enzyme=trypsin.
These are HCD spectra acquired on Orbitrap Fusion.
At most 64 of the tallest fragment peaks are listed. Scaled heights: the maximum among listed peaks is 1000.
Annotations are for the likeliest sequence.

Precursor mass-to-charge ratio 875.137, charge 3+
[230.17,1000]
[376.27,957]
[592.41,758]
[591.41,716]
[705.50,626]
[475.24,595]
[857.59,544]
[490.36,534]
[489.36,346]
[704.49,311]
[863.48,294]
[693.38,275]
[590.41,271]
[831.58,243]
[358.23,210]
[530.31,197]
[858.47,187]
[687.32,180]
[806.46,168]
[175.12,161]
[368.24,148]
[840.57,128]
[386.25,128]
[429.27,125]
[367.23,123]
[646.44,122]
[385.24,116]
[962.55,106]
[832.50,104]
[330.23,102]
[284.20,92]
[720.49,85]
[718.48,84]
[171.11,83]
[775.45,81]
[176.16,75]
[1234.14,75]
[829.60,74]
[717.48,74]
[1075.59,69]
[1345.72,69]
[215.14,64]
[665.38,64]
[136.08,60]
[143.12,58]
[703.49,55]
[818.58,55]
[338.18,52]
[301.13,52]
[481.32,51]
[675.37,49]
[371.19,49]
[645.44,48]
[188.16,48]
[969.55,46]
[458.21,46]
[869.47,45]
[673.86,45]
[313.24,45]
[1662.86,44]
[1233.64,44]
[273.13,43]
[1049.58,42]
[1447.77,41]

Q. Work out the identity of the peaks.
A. 230.17 = tag ion; 475.24 = y3; 863.48 = b6; 693.38 = b4; 358.23 = b1; 530.31 = b3; 687.32 = y5; 806.46 = b5; 175.12 = y1; 429.27 = b2; 962.55 = b7; 330.23 = a1; 1345.72 = y9; 665.38 = a4; 136.08 = immonium Y; 338.18 = y2; 675.37 = b4-H2O; 458.21 = y3-NH3; 869.47 = prec-NH3+++; 1049.58 = b8

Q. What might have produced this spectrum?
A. [TMT6plex]-QATYLGVSQTGPFK[TMT6plex]PDHYR (99%)

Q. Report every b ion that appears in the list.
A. b1, b2, b3, b4, b5, b6, b7 and b8.

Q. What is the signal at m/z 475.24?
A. The signal at m/z 475.24 corresponds to y3, namely the last 3 residues (HYR), charge 1+.